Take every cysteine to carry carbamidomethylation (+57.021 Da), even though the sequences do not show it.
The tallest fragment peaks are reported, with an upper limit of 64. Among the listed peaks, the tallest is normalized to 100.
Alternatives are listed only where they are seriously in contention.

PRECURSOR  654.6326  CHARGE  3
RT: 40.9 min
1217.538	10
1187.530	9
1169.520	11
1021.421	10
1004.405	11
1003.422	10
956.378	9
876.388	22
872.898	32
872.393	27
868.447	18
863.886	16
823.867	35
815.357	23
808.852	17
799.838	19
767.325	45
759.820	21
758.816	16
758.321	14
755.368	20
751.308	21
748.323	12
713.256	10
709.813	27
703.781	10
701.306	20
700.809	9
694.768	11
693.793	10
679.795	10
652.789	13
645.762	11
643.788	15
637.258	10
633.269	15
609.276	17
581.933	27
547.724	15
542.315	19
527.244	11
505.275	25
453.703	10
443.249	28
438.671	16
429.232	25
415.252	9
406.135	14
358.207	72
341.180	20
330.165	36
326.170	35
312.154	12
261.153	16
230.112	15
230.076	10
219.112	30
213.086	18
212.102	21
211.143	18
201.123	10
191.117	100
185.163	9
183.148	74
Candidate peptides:
* FAPLDNSPVDISYFPNK + a calcium ion in place of two protons (+37.947 Da) (site open) 0.90
From protein: DUF2911 domain-containing protein (Fjoh_4199, A5FC63)
Protein's organism: Flavobacterium johnsoniae
Measured neutral mass: 1960.876 Da
Assigned peaks:
m/z 191.117: a2
m/z 183.148: internal PL-CO
m/z 358.207: y3
m/z 767.325: y13++
m/z 326.170: internal PLD
m/z 823.867: y14++
m/z 872.898: y15++ isotope
m/z 219.112: b2
m/z 581.933: y15+++
m/z 709.813: y12++
m/z 872.393: y15++
m/z 505.275: y4
m/z 815.357: y14-NH3++
m/z 212.102: internal PN
m/z 701.306: y12-NH3++
m/z 341.180: y3-NH3
m/z 755.368: y6
m/z 868.447: y7
m/z 211.143: internal PL
m/z 609.276: y10++
m/z 758.816: y13-NH3++
m/z 863.886: y15-NH3++
m/z 261.153: y2
m/z 643.788: y11-H2O++
m/z 758.321: y13-H2O++
m/z 652.789: y11++
m/z 1004.405: y8-NH3
m/z 527.244: internal PLDNS
m/z 201.123: internal IS
m/z 1021.421: y8
m/z 1217.538: y10
m/z 230.076: internal DN
m/z 1003.422: y8-H2O
m/z 700.809: y12-H2O++

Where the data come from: Organism(s): Flavobacterium johnsoniae UW101. Digested with trypsin. The experiment used Orbitrap Fusion Lumos as its mass spectrometer.